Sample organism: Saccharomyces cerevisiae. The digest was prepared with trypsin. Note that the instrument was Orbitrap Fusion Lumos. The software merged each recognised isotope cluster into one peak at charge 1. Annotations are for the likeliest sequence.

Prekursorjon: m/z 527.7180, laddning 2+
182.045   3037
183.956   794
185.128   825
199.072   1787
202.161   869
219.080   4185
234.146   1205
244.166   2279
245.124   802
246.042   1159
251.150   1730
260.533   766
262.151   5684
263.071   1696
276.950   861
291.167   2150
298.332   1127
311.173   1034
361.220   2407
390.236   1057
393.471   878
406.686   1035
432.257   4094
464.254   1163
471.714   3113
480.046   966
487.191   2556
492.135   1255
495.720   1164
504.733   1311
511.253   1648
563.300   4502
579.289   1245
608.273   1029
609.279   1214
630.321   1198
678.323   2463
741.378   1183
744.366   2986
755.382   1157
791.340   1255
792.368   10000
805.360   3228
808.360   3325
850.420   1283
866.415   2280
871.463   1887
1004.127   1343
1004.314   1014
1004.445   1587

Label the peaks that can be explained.
262.151: y_2 +SR | 361.220: y_3 +V | 432.257: y_4 +A | 563.300: y_5 +M | 678.323: y_6 +D | 792.368: y_7 +N | 263.071: b_2 +DM[+15.9949] | 492.135: b_4 +ND | 245.124: y_2-NH3 | 199.072: b_2-CH4SO | 495.720: prec-CH4SO^2

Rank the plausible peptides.
DM[+15.9949]NDMAVSR
ID confidence: 99%